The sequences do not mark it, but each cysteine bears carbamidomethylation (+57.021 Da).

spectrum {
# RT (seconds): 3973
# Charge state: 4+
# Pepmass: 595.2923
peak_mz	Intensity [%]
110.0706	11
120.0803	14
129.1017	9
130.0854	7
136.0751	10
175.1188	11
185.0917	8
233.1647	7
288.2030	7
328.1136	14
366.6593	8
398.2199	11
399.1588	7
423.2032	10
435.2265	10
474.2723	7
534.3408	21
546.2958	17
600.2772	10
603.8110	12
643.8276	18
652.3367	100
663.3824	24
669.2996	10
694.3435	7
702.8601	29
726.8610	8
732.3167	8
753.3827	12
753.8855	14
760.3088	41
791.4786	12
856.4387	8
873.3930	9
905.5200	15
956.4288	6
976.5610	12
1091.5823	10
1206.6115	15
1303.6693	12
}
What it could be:
1. LFHSDCITTPDDANKEFVIR	confident, 99%
Modifications: only the fixed ones | Chemical formula: C104H160N28O34S | Calculated mass: 2377.1372 Da | Mass error: +1.2 ppm | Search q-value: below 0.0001 | Source protein: PH domain-containing protein (TGME49_202120, S8GEJ5) | Residues whose order the peaks leave open: L1-H3, S4-D5, F17-V18
Peaks accounted for:
ion	m/z
Imm-H	110.0706
Imm-F	120.0803
y1	175.1188
a2	233.1647
y2	288.2030
PDD internal	328.1136
b3	398.2199
y11^3	435.2265
y4	534.3408
y9^2	546.2958
b5	600.2772
y10^2	603.8110
y11-17^2	643.8276
y11^2	652.3367
y5	663.3824
y12-17^2	694.3435
y12^2	702.8601
a6	732.3167
y13^2	753.3827
y13^2 isotope	753.8855
b6	760.3088
y6	791.4786
b7	873.3930
y7	905.5200
b8-18	956.4288
y8	976.5610
y9	1091.5823
y10	1206.6115
y11	1303.6693

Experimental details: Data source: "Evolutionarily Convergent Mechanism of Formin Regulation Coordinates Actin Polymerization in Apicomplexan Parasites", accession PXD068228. The material is from Toxoplasma gondii ME49. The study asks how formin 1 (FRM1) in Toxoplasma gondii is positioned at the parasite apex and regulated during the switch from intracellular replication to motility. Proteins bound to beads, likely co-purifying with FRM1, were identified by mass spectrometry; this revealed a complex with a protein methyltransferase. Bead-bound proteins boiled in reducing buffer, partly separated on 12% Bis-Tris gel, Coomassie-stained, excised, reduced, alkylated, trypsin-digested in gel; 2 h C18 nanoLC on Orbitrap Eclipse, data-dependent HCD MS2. The sample: strain: ME49; extract: in-gel tryptic digest. The proteins were cleaved with trypsin. Instrument = Orbitrap Eclipse.